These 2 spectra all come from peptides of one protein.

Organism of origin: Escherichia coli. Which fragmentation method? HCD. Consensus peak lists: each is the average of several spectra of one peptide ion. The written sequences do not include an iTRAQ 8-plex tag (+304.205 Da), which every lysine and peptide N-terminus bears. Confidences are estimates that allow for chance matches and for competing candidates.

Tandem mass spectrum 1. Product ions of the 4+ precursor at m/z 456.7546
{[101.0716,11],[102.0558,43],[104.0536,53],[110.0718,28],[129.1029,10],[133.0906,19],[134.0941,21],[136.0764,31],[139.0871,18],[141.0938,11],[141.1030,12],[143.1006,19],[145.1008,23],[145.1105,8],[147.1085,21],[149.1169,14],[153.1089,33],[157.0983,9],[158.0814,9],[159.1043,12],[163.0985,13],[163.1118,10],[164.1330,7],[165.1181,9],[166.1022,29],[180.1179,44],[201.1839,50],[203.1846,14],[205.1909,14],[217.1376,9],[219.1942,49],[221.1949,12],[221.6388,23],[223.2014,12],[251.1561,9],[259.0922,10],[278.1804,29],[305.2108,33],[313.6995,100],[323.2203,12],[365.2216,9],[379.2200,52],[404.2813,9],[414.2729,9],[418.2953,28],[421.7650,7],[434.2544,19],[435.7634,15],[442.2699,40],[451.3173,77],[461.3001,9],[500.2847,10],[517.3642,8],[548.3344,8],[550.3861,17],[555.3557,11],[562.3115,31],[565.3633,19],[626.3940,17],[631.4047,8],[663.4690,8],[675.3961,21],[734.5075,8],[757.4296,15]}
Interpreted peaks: 102.0558: imm(E), 104.0536: imm(M), 110.0718: imm(H), 221.6388: b1++, 278.1804: b2++, 305.2108: intact tag, 313.6995: b3++, 379.2200: b4++, 414.2729: a1+, 435.7634: b5++, 442.2699: b1+, 451.3173: y1+, 500.2847: b6++, 548.3344: y2-NH3+, 555.3557: b2+, 565.3633: y2+, 626.3940: b3+, 757.4296: b4+
Best match: HIAMLEEMNK - 0.99

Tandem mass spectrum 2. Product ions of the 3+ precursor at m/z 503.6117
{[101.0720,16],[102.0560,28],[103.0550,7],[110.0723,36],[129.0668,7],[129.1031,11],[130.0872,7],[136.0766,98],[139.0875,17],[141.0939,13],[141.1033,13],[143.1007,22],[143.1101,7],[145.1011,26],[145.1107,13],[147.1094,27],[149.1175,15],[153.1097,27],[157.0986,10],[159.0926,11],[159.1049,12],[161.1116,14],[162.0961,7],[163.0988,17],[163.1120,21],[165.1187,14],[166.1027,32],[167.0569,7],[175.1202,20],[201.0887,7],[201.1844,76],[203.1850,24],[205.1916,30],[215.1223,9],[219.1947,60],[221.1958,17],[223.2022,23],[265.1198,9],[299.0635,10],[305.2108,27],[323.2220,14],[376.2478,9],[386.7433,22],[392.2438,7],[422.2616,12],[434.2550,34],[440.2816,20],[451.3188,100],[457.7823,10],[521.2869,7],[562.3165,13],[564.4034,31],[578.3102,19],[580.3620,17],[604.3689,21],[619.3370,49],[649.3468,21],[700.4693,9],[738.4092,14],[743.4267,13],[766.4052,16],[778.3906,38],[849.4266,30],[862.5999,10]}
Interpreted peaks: 101.0720: imm(Q), 102.0560: imm(E), 136.0766: imm(Y), 305.2108: intact tag, 434.2550: b1+, 451.3188: y1+, 562.3165: b2+, 580.3620: y2+, 619.3370: b3+, 738.4092: a4+, 743.4267: y3+, 766.4052: b4+
Best match: EQGFYEK - 0.99

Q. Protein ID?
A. sn-glycerol-3-phosphate-binding periplasmic protein UgpB (ugpB, P0AG80).

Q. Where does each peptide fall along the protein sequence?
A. HIAMLEEMNK (233-242), EQGFYEK (359-365).

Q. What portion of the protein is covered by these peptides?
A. The peptides include 17 of the 438 residues of the protein (4%).